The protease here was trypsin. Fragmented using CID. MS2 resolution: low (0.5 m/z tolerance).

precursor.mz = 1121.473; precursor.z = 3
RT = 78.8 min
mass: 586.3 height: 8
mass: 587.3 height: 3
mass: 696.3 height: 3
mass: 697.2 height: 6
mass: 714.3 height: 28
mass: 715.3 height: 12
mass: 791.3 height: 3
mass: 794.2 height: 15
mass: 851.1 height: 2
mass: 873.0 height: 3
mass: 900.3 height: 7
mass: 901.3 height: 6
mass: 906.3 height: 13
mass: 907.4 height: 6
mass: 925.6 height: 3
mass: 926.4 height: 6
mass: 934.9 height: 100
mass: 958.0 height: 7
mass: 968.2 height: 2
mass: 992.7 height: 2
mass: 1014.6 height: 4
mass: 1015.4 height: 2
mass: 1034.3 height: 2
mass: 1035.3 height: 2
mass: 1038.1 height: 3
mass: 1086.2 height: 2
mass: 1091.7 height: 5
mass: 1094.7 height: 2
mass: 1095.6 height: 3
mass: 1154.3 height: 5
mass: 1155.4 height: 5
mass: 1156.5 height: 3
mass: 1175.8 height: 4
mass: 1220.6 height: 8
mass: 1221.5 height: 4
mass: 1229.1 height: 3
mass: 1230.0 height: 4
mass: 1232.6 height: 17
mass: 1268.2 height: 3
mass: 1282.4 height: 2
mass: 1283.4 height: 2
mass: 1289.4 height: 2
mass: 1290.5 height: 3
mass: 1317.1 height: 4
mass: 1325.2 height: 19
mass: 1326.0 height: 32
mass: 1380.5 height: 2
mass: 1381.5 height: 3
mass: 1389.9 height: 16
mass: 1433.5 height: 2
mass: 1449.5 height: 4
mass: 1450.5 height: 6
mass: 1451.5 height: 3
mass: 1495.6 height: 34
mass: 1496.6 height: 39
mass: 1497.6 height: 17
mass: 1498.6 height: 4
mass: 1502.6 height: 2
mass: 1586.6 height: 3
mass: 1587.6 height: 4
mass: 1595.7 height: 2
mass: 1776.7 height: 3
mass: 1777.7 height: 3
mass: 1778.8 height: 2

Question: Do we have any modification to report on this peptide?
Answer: Yes. What should be reported: a TMT 6/10/11-plex tag on the N-terminus, carbamidomethylation on C1, carbamidomethylation on C3, carbamidomethylation on C9, carbamidomethylation on C16 and carbamidomethylation on C18.

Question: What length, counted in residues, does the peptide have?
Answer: Residues: 26.

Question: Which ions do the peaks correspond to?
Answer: 586.3 -> y4, 587.3 -> y4 isotope, 696.3 -> y5-H2O, 697.2 -> y5-NH3, 714.3 -> y5, 715.3 -> y5 isotope, 791.3 -> b5, 794.2 -> y12 2+, 900.3 -> y7, 906.3 -> b6, 907.4 -> b6 isotope, 1034.3 -> b7, 1229.1 -> y20 2+, 1289.4 -> y10, 1325.2 -> b21 2+, 1380.5 -> b10, 1449.5 -> y11, 1495.6 -> b11, 1496.6 -> b11 isotope, 1586.6 -> y12, 1776.7 -> b14, 1777.7 -> b14 isotope

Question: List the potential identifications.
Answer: (tmt)-C(cam)AC(cam)GLDQSC(cam)VDPALHC(cam)NC(cam)DADQPQWR
Reliability: 0.99
Runners-up: nothing close